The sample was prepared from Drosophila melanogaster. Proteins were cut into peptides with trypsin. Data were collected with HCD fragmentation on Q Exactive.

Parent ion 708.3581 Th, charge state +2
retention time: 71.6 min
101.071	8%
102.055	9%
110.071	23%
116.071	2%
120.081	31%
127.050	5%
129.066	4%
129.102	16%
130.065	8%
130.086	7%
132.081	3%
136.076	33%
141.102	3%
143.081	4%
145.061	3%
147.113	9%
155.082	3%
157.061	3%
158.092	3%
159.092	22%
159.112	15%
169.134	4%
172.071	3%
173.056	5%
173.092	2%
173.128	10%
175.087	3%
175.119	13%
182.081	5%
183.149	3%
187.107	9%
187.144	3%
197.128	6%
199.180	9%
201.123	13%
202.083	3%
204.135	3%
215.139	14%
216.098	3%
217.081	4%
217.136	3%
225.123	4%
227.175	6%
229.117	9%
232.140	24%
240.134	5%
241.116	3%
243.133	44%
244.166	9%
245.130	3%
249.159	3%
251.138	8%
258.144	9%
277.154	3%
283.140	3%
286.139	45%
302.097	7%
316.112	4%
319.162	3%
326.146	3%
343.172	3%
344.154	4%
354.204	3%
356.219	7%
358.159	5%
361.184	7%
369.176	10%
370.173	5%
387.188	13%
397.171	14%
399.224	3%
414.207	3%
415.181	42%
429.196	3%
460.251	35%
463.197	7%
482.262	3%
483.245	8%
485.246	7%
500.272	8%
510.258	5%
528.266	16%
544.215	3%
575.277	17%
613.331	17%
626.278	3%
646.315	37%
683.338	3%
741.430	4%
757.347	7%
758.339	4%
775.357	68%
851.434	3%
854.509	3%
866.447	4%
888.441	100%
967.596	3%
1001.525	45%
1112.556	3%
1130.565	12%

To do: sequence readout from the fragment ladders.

The 2+ precursor at m/z 708.3581 corresponds to a neutral mass of 1414.702 Da.

y ions, from the C-terminus, starting at water plus a proton (19.018):
y1 175.119: +156.101 = R
y2 232.140: +57.021 = G
y3 361.184: +129.044 = E
y4 460.251: +99.067 = V
y5 575.277: +115.026 = D
y6 646.315: +71.038 = A
y7 775.357: +129.042 = E
y8 888.441: +113.084 = L/I
y9 1001.525: +113.084 = L/I
y10 1130.565: +129.040 = E
From the final y ion to the whole peptide (MH+): 285.14 = a gap that fits E + R, or V + W (order open)

b ions in order from the N-terminus, measured from a proton (1.007):
b2 173.056: +172.049 = a gap that fits D + G (order open)
b3 286.139: +113.083 = L/I
b4 415.181: +129.042 = E
b5 528.266: +113.085 = L/I

So far the sequence reads [172.049]LELLEADVEGR, with masses in place of the unread parts. Leu and Ile weigh the same, so both are written L.

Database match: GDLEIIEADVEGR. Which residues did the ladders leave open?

GD weighs 172.048, for the gap of 172.049.
Whole peptide: calculated 1414.694 Da, measured 1414.702.

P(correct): 0.99
Peak assignments: y(1) (175.119), y(2) (232.140), y(3) (361.184), y(4) (460.251), y(5) (575.277), y(6) (646.315), y(7) (775.357), y(8) (888.441), y(9) (1001.525), y(10) (1130.565), b(2) (173.056), b(3) (286.139), b(4) (415.181), b(5) (528.266), y(1)-NH3 (158.092), y(3)-H2O (343.172), y(3)-NH3 (344.154), y(7)-H2O (757.347), y(10)-H2O (1112.556), b(4)-H2O (397.171), b(5)-H2O (510.258), a(2) (145.061), a(3) (258.144), a(4) (387.188), a(5) (500.272), int(II-CO) (199.180), int(DL-CO) (201.123), int(LE-CO) (215.139), int(LE-H2O) (225.123), int(II) (227.175), int(DL) (229.117), int(LE) (243.133), int(EAD) (316.112), int(LEI) (356.219), int(DLE) (358.159), int(IEAD) (429.196), immonium E (102.055)